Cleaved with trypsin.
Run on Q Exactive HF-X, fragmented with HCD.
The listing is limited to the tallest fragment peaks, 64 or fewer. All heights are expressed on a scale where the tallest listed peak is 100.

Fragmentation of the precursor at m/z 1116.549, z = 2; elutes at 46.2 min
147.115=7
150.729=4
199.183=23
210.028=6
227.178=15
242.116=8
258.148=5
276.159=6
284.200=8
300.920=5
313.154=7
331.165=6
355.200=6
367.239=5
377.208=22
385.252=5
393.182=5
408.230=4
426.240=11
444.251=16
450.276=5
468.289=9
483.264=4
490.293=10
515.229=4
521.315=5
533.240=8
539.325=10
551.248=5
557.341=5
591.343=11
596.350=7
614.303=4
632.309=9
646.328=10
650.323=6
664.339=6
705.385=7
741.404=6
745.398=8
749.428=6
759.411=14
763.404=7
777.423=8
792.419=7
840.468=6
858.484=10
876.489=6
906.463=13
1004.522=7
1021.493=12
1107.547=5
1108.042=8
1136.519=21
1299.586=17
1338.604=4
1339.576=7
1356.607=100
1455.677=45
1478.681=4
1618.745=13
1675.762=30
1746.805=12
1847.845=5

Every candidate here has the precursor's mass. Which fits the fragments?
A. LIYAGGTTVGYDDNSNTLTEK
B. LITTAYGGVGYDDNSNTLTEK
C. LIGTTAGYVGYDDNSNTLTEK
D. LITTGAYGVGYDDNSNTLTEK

Choice C (LIGTTAGYVGYDDNSNTLTEK).

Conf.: 99%
Peak annotations:
* 1356.607 = y12
* 1455.677 = y13
* 1675.762 = y15
* 199.183 = a2
* 377.208 = y3
* 1136.519 = y10
* 1299.586 = y11
* 227.178 = b2
* 759.411 = b8-H2O
* 1618.745 = y14
* 906.463 = y8
* 1021.493 = y9
* 1746.805 = y16
* 591.343 = y5
* 539.325 = b6-H2O
* 858.484 = b9-H2O
* 490.293 = y4
* 468.289 = b5-H2O
* 777.423 = b8
* 1108.042 = precursor-NH3²⁺
* 284.200 = b3
* 596.350 = b7-H2O
* 147.115 = y1
* 705.385 = y6
* 792.419 = y7
* 1339.576 = y12-NH3
* 331.165 = GTTA internal
* 749.428 = a8
* 276.159 = y2
* 876.489 = b9
* 385.252 = b4
* 1107.547 = precursor-H2O²⁺
* 1847.845 = y17
* 258.148 = y2-H2O
* 367.239 = b4-H2O
* 393.182 = TAGY internal
* 557.341 = b6
* 1338.604 = y12-H2O